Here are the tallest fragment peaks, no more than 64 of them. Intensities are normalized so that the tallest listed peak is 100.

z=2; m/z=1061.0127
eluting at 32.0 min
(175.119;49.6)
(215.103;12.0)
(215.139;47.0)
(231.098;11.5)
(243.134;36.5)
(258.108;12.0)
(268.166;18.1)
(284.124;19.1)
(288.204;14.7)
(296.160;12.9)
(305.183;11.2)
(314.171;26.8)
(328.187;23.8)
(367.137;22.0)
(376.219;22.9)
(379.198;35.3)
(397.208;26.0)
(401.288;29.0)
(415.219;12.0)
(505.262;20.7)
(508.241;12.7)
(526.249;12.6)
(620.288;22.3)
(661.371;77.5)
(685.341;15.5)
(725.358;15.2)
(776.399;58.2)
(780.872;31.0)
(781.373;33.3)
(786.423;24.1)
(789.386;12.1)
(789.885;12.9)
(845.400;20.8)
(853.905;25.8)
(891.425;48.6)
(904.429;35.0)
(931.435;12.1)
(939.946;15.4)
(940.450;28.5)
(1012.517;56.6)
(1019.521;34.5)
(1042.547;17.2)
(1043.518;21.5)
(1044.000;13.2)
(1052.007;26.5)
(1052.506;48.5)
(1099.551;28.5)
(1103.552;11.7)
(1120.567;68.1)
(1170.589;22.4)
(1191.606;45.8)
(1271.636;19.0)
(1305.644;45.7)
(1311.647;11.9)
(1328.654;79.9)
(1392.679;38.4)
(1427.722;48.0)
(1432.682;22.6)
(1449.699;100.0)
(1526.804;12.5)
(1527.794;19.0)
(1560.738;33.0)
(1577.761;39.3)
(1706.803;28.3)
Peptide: ELATEQGSNATKDDMELIR
Est. probability: 99%
Mods: none; Chemical formula: C86H145N25O35S; Theoretical neutral mass: 2120.0056 Da; Error: +2.5 ppm; Intensity explained: 67%; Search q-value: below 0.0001
Identified fragments: 1449.699 is y13; 661.371 is y5; 1120.567 is y9; 776.399 is y6; 175.119 is y1; 891.425 is y7; 1052.506 is p-NH3²⁺; 215.139 is a2; 1191.606 is y10; 1305.644 is y11; 1577.761 is y14; 1392.679 is y12; 243.134 is b2; 904.429 is y16²⁺; 1019.521 is y8; 781.373 is y14-NH3²⁺ 13C; 1560.738 is y14-NH3; 780.872 is y14-NH3²⁺; 401.288 is y3; 940.450 is y17²⁺ 13C; 1706.803 is y15; 314.171 is b3; 1052.007 is p-H2O²⁺; 397.208 is b4-H2O; 853.905 is y15²⁺; 1432.682 is y13-NH3; 845.400 is y15-NH3²⁺; 939.946 is y17²⁺; 725.358 is y13²⁺; 288.204 is y2; 296.160 is b3-H2O; 789.885 is y14²⁺ 13C; 526.249 is b5-H2O; 789.386 is y14²⁺; 931.435 is y17-NH3²⁺; 415.219 is b4; 258.108 is EQ internal; 231.098 is TE internal

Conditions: The biological material was derived from Prevotella intermedia ATCC 25611 = DSM 20706. Sample conditions: strain: ATCC 25611. The proteins were cleaved with trypsin. Run on Orbitrap Fusion Lumos.